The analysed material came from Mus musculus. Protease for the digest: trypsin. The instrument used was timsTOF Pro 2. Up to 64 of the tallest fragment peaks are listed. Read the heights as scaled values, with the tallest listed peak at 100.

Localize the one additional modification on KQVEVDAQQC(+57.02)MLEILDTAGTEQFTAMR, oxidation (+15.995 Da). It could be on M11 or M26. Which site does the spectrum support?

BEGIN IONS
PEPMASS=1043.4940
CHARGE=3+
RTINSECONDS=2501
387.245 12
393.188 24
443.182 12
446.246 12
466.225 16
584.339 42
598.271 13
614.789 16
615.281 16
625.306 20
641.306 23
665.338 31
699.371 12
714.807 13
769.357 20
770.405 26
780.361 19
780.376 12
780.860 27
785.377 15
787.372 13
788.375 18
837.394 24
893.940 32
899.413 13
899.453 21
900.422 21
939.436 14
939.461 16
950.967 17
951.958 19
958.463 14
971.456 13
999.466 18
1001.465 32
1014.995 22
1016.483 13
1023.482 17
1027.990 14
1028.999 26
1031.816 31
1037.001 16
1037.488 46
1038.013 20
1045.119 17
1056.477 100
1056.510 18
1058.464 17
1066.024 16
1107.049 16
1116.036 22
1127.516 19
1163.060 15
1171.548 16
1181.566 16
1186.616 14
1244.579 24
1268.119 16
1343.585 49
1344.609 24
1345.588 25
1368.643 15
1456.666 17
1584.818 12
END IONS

Agreement with b17²⁺ at 1001.465, y9 at 1056.477 and y12 at 1343.585 is found for M26 but not for M11. The modification sits at M26, so the peptide is KQVEVDAQQC(+57.02)MLEILDTAGTEQFTAM(+15.99)R.

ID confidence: near certain
Explained peaks: y3 393.188, b5 584.339, y11²⁺ 614.789, y5 641.306, b6 699.371, y6 769.357, b7 770.405, b13²⁺ 780.361, b13²⁺ isotope 780.860, y14²⁺ 785.377, b16²⁺ 950.967, y8 999.466, b17²⁺ 1001.465, b18-H2O²⁺ 1027.990, b18²⁺ 1037.001, p-H2O³⁺ 1037.488, y9 1056.477, b19-H2O²⁺ 1056.510, b20-H2O²⁺ 1107.049, b20²⁺ 1116.036, y10 1127.516, b21-H2O²⁺ 1171.548, b22²⁺ 1244.579, y12 1343.585, b24²⁺ 1368.643, y13 1456.666